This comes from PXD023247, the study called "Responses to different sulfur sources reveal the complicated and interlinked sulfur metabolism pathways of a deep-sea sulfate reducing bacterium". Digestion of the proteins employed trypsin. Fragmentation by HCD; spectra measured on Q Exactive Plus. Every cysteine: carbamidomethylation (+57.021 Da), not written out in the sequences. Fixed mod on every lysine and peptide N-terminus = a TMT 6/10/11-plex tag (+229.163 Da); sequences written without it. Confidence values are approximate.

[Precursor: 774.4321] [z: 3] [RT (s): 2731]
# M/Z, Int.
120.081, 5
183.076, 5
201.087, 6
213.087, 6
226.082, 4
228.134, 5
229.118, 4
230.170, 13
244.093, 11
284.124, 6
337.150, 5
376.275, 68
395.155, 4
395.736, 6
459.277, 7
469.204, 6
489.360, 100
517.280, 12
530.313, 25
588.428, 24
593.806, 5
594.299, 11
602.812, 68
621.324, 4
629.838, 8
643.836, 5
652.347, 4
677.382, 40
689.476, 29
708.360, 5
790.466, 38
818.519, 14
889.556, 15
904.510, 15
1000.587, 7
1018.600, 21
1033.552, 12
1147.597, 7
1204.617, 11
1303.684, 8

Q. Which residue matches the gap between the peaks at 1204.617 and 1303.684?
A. Subtraction gives 99.067, which matches the residue mass of valine (V) (99.068).

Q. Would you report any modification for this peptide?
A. No modifications to list.

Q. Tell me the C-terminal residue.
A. The residue is lysine (K).

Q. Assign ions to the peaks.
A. y1 = 376.275, y2 = 489.360, y3 = 588.428, y4 = 689.476, y5 = 818.519, y6 = 889.556, y7 = 1018.600, b3 = 459.277, b4 = 530.313, b5 = 677.382, b6 = 790.466, b7 = 904.510, b8 = 1033.552, b9 = 1147.597, b10 = 1204.617, b11 = 1303.684, y7-H2O = 1000.587, int. EA-H2O = 183.076, int. EA = 201.087, int. NE-H2O = 226.082, int. LN = 228.134, int. VE = 229.118, int. NE = 244.093, imm(F) = 120.081, cleaved tag = 230.170

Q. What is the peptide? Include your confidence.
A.
1. GTAAFLNENGVEAETVLK: 99%

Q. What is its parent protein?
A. Carbamoyl phosphate synthase large chain (carB, A0ABX6NID7), residues 995 to 1012.